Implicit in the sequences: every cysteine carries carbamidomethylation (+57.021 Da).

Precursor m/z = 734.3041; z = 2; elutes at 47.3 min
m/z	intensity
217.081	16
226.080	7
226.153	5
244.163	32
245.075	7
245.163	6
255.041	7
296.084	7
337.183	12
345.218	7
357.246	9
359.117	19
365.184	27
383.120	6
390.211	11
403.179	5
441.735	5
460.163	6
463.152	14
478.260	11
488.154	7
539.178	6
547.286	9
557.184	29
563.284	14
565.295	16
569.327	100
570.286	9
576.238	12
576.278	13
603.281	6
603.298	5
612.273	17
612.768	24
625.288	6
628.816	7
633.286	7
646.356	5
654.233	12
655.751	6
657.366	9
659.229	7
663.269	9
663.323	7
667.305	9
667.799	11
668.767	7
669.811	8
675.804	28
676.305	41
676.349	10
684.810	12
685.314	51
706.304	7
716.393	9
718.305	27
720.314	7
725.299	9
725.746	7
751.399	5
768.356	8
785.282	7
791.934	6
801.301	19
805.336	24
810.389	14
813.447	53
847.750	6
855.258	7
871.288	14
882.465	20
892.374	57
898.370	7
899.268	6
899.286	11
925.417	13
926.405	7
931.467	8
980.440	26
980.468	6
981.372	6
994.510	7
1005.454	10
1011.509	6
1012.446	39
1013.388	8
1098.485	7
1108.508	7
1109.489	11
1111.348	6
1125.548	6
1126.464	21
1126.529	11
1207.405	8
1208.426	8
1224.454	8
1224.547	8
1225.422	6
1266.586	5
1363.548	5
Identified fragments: 244.163 is y2 +PK; 357.246 is y3 +I; 569.327 is y5 +PD; 716.393 is y6 +F; 813.447 is y7 +P; 980.440 is y8 +S(ph); 1109.489 is y9 +E; 612.273 is y10^2 +N; 245.075 is b2 +DE; 359.117 is b3 +N; 488.154 is b4 +E; 899.286 is b7 +S(ph)PF; 1111.348 is b9 +PD; 1224.454 is b10 +I; 226.153 is y2-18; 882.465 is y8-98; 441.735 is y8-98^2; 1011.509 is y9-98; 1125.548 is y10-98; 563.284 is y10-98^2; 557.184 is b5-98; 654.233 is b6-98; 801.301 is b7-98; 1013.388 is b9-98; 1126.464 is b10-98; 1207.405 is b10-17; 217.081 is a2; 460.163 is a4; 685.314 is precursor-98^2; 725.299 is precursor-18^2; 570.286 is internal PFPDI
Candidate peptides:
- DENES(ph)PFPDIPK, 99%
Mods: phosphorylation on S5 | Chemical formula: C61H91N14O26P | Monoisotopic mass: 1466.5967 Da | Bond coverage: 8 of 11 | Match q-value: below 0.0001 | Protein: Protein mono-ADP-ribosyltransferase PARP4 (PARP4, Q9UKK3) | Protein positions: 1182-1193 | Species: Homo sapiens | Measured neutral mass: 1466.594 Da | Order taken from the database: D1-E2, P8-D9, P11-K12

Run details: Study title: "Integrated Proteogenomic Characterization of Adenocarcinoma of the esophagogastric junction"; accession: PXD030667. Sample species: Homo sapiens. Digestion of the proteins employed trypsin. Measurements were performed with autoflex as the instrument.